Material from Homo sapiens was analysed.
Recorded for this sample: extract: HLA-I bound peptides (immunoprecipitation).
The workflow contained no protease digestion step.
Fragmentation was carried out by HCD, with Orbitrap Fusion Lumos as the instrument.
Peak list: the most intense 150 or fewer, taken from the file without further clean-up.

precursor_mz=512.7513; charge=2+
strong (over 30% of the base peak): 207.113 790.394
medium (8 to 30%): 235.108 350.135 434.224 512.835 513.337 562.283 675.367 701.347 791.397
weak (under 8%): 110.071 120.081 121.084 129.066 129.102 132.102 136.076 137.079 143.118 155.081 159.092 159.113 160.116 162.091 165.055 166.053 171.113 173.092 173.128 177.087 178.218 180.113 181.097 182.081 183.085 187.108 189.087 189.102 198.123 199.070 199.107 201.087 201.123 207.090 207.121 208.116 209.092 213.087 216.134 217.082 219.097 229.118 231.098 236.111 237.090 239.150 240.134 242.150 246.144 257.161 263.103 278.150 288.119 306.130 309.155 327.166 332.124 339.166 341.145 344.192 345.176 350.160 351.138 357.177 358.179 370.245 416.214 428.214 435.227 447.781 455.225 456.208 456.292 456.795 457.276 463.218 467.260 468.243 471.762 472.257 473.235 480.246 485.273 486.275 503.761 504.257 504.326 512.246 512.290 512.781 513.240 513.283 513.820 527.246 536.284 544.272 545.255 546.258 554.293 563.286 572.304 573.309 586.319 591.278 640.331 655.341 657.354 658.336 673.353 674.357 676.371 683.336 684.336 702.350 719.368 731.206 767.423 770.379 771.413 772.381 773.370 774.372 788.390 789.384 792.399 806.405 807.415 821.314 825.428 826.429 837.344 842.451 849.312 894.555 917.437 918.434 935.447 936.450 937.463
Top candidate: SFDLQKSEA
ID confidence: 99%
Other contenders: n/a
Calculated monoisotopic mass: 1023.4873 Da | Error: +0.7 ppm | Intensity explained: 67% | Bonds covered: 8 of 8 | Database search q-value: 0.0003 | Observed mass: 1023.488 Da | Residues the ladder does not order: none
Fragment ions:
imm F 120.081
imm F M+1 121.084
internal-SE-CO 189.087
internal-KS-H2O 198.123
internal-SE-H2O 199.070
y2-H2O 201.087
internal-DL-CO 201.123
a2 207.113
a2 M+1 208.116
internal-KS 216.134
internal-SE 217.082
y2 219.097
internal-DL 229.118
b2 235.108
b2 M+1 236.111
internal-LQ 242.150
internal-QK 257.161
internal-FD 263.103
y3-H2O 288.119
y3 306.130
internal-KSE-H2O 327.166
b3-H2O 332.124
internal-QKS 344.192
internal-KSE 345.176
b3 350.135
b3 M+1 351.138
internal-DLQ 357.177
internal-DLQ M+1 358.179
internal-LQK 370.245
y4-H2O 416.214
y4 434.224
a4 435.227
internal-LQKS 457.276
b4 463.218
internal-QKSE 473.235
internal-DLQK 485.273
internal-DLQK M+1 486.275
y5-H2O 544.272
y5-NH3 545.255
y5-NH3 M+1 546.258
y5 562.283
a5 563.286
b5 591.278
y6-H2O 657.354
y6-NH3 658.336
y6 675.367
y6 M+1 676.371
b6 719.368
y7-H2O 772.381
y7-NH3 773.370
y7-NH3 M+1 774.372
b7-H2O 788.390
b7-NH3 789.384
y7 790.394
y7 M+1 791.397
y7 M+2 792.399
b7 806.405
b7 M+1 807.415
b8-H2O 917.437
b8-H2O M+1 918.434
b8 935.447
b8 M+1 936.450
y8 937.463